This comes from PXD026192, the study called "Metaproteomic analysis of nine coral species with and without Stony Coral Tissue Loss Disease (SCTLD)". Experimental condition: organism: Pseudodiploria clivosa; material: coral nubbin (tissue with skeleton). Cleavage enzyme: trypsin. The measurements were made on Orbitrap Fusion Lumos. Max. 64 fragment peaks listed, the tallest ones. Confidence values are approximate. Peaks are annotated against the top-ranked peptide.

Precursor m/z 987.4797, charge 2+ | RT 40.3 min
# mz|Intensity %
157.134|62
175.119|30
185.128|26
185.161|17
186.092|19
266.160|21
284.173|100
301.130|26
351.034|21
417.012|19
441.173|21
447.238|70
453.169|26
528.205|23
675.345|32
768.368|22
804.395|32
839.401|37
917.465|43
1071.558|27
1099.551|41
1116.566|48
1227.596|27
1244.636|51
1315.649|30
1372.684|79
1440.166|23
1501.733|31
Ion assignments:
mz,ion
284.17,y2
447.24,y3
675.35,y5
804.40,y6
917.47,y7
1116.57,y9
1244.64,y10
1315.65,y11
1372.68,y12
1501.73,y13
185.13,b2
266.16,y2-H2O
1099.55,y9-NH3
1227.60,y10-NH3
157.13,a2
301.13,int(YH)
ID: AIGSGSEGAQQALEEVYHK, firm, 99%
Modified residues: none
Chemical formula: C84H132N24O31
Calculated mass: 1972.9490 Da
Measured neutral mass: 1972.945 Da
Residues the ladder does not order: A1-I2, G3-S6, Q11-A12, E15-V16, H18-K19